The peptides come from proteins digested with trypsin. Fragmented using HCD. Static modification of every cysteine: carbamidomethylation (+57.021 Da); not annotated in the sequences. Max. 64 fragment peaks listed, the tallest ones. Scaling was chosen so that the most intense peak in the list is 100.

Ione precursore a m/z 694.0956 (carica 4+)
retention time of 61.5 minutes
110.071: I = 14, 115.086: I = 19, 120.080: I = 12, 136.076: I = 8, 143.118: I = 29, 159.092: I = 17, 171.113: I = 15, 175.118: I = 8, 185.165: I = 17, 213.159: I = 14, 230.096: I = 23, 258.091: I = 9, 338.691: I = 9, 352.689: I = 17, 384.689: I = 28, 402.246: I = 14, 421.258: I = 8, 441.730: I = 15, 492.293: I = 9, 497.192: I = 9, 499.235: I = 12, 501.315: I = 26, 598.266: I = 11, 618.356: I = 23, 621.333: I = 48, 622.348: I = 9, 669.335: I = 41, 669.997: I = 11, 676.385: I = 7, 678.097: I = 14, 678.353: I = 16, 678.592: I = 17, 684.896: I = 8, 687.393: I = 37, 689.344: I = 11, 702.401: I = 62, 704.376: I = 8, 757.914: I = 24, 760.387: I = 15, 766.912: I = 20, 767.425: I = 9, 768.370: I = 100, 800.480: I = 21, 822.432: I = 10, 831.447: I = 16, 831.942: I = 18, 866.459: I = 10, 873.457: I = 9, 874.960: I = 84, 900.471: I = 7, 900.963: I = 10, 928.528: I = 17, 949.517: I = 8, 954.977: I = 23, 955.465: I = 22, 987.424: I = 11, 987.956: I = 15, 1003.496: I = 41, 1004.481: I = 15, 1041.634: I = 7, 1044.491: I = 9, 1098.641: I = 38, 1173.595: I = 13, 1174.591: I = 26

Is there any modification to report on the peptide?
Yes, the peptide is modified: oxidation on M7.

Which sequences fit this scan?
  GILHAEM(+15.99)PCSEEPAHGLQLWVNLR	0.99

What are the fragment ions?
b(7) (768.370) | y(15) 2+ (874.960) | y(12) 2+ (702.401) | b(6) (621.333) | y(17) 3+ (669.335) | y(17) 2+ (1003.496) | y(9) (1098.641) | y(5) (687.393) | a(2) (143.118) | b(7) 2+ (384.689) | y(4) (501.315) | y(13)-H2O 2+ (757.914) | y(16) 2+ (954.977) | y(10) 2+ (618.356) | internal PC-CO (230.096) | y(6) (800.480) | y(13) 2+ (766.912) | y(14) 2+ isotope (831.942) | Imm-W (159.092) | y(7) (928.528) | precursor-CH4SO 4+ isotope (678.353) | y(14) 2+ (831.447) | b(2) (171.113) | y(3) (402.246) | precursor-CH4SO 4+ (678.097) | Imm-H (110.071) | y(14)-H2O 2+ (822.432) | internal PC (258.091) | b(5) (492.293) | y(1) (175.118) | b(7)-CH4SO (704.376) | b(4) (421.258) | y(8) (1041.634)

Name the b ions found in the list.
b2, b4, b5, b6 and b7.